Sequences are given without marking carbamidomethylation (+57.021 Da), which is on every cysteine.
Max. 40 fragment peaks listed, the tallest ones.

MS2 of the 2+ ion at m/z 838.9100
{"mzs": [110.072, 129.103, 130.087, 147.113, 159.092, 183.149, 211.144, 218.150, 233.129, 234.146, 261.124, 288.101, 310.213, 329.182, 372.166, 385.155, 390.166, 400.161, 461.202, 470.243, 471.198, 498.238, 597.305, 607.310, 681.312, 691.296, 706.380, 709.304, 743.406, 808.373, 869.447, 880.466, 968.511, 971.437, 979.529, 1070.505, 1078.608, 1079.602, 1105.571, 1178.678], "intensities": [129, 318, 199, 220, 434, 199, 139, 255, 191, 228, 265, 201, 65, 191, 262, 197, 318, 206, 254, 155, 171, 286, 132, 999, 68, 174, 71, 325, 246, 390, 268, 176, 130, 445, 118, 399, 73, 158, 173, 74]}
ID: (+42.01)-GNWATHVYVPYEAK (secure, 99%)
Explained intensity: 74% | Protein match: U6 snRNA phosphodiesterase 1 (USB1, Q9BQ65) | Protein positions: 79-92 | Taxon: Homo sapiens | Measured neutral mass: 1675.805 Da
Interpreted peaks:
607.310: y5
971.437: b8
159.092: W immonium
1070.505: b9
808.373: b7
709.304: b6
129.103: y1-18
390.166: int(PYE)
869.447: y7
261.124: int(PY)
372.166: a3
218.150: y2
461.202: int(PYEA)
147.113: y1
400.161: b3
130.087: y1-17
329.182: y3-18
233.129: int(PY-28)
691.296: b6-18
1105.571: y9
471.198: b4
968.511: y8
110.072: H immonium
706.380: y6
681.312: a6

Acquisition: Taxon: Homo sapiens. The peptides come from proteins digested with trypsin. Fragmentation technique: HCD.